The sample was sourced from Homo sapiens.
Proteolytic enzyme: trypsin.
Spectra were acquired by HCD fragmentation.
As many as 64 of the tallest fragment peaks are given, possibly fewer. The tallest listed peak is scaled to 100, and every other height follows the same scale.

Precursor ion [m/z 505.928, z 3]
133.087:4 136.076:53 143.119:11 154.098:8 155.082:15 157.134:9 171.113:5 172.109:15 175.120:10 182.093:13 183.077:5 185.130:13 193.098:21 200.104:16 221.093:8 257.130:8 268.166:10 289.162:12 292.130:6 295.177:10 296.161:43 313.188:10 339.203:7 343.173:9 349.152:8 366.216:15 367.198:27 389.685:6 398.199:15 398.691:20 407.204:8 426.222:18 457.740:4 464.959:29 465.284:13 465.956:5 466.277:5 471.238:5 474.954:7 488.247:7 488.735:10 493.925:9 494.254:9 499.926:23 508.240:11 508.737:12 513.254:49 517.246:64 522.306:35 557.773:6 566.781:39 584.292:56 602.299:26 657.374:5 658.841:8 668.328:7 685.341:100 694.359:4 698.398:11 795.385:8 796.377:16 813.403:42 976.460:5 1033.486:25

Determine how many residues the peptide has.
14 amino acid residues.

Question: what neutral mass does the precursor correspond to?
Neutral mass: 1514.762 Da; formula: (m/z − 1.00728) × 3.

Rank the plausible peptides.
{"QALAVGYQTASHNR": 0.99}

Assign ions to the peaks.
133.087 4 unknown
136.076 53 imm Y
143.119 11 internal AV-CO
154.098 8 unknown
155.082 15 unknown
157.134 9 internal AL-CO
171.113 5 internal AV
172.109 15 a2
175.120 10 y1
182.093 13 b2-H2O
183.077 5 b2-NH3
185.130 13 internal AL
193.098 21 internal GY-CO
200.104 16 b2
221.093 8 internal GY
257.130 8 y4 2+
268.166 10 unknown
289.162 12 y2
292.130 6 internal YQ
295.177 10 b3-H2O
296.161 43 b3-NH3
313.188 10 b3
339.203 7 unknown
343.173 9 y6 2+
349.152 8 internal GYQ
366.216 15 b4-H2O
367.198 27 b4-NH3
389.685 6 unknown
398.199 15 y7-H2O 2+
398.691 20 y7-NH3 2+
407.204 8 y7 2+
426.222 18 y3
457.740 4 unknown
464.959 29 unknown
465.284 13 b5-H2O
465.956 5 unknown
466.277 5 unknown
471.238 5 unknown
474.954 7 unknown
488.247 7 unknown
488.735 10 y8 2+
493.925 9 unknown
494.254 9 unknown
499.926 23 precursor-H2O 3+
508.240 11 y9-H2O 2+
508.737 12 y9-NH3 2+
513.254 49 y4
517.246 64 y9 2+
522.306 35 b6-H2O
557.773 6 y10-H2O 2+
566.781 39 y10 2+
584.292 56 y5
602.299 26 y11 2+
657.374 5 unknown
658.841 8 y12 2+
668.328 7 unknown
685.341 100 y6
694.359 4 y13 2+
698.398 11 unknown
795.385 8 y7-H2O
796.377 16 y7-NH3
813.403 42 y7
976.460 5 y8
1033.486 25 y9

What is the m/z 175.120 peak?
At m/z 175.120 the ion is y1, which denotes the last residue (R), charge 1+.

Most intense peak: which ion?
m/z 685.341 = y6; the last 6 residues (TASHNR), charge 1+.

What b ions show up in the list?
b2 and b3.